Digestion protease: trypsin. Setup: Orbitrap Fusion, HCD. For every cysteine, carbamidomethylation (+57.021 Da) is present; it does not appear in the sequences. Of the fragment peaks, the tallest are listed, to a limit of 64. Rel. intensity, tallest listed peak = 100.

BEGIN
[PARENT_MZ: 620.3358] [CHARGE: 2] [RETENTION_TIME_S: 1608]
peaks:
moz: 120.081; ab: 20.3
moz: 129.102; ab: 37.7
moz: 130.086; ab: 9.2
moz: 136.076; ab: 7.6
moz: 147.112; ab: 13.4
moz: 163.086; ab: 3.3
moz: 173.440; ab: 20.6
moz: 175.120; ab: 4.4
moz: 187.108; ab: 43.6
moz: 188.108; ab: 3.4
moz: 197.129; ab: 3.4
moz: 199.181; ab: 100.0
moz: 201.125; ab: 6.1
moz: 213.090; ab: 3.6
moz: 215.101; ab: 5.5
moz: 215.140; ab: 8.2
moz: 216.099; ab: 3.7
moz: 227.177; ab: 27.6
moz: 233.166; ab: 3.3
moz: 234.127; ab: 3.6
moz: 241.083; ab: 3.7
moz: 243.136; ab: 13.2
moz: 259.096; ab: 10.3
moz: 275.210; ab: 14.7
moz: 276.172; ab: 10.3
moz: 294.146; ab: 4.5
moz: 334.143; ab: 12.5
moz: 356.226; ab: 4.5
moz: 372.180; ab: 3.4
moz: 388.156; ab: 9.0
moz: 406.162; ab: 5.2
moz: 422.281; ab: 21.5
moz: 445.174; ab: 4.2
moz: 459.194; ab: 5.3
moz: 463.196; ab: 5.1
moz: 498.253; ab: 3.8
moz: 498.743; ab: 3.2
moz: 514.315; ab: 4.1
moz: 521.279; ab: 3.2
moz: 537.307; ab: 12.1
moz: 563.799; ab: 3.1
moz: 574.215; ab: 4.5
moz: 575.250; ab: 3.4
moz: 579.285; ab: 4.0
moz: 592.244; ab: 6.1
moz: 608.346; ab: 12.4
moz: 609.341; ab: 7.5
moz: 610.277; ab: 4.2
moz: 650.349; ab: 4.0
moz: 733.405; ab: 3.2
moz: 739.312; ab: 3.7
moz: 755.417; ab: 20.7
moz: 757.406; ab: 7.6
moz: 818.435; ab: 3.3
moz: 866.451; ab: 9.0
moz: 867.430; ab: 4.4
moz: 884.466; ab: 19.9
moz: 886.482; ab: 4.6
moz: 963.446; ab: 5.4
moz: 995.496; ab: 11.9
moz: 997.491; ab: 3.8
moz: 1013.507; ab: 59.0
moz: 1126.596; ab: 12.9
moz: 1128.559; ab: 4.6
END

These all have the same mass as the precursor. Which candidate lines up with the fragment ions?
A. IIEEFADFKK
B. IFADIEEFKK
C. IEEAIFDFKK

A - IIEEFADFKK. Ion types: b and y; matched: 11 for A, 5 for B and 8 for C.

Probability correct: 99%
Ions assigned: 120.081: imm F | 129.102: y1-H2O | 130.086: y1-NH3 | 147.112: y1 | 199.181: a2 | 215.140: int. IE-CO | 227.177: b2 | 241.083: int. EE-H2O | 243.136: int. IE | 259.096: int. EE | 275.210: y2 | 276.172: int. FK | 334.143: int. FAD | 356.226: b3 | 372.180: int. IEE | 388.156: int. EEF-H2O | 406.162: int. EEF | 422.281: y3 | 498.253: y8-H2O^2 | 498.743: y8-NH3^2 | 537.307: y4 | 563.799: y9^2 | 608.346: y5 | 755.417: y6 | 866.451: y7-H2O | 867.430: y7-NH3 | 884.466: y7 | 995.496: y8-H2O | 1013.507: y8 | 1126.596: y9